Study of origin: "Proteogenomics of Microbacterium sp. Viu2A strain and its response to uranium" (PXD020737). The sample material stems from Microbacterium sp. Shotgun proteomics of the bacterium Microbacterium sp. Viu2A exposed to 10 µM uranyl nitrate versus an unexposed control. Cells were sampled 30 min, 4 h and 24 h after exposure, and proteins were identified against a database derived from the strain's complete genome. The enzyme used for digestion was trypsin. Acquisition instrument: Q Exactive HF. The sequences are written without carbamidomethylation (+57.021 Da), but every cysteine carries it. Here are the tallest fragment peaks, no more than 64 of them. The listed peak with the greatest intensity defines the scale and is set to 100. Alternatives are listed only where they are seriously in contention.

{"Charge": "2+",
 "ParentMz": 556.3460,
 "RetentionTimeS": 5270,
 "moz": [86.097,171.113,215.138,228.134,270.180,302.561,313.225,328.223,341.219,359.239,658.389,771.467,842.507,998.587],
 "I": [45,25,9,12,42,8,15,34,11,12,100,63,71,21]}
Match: LGVALGLEAIR 0.99
Elemental formula: C50H90N14O14 | Monoisotopic mass: 1110.6761 Da | Intensity explained: 89% | Cleavages seen: 6 of 10 | Precursor neutral mass: 1110.677 Da
Peak annotations: y3 at 359.239; y6 at 658.389; y7 at 771.467; y8 at 842.507; y10 at 998.587; b2 at 171.113; b3 at 270.180; b4 at 341.219; a4 at 313.225; int GVA at 228.134; imm(L/I) at 86.097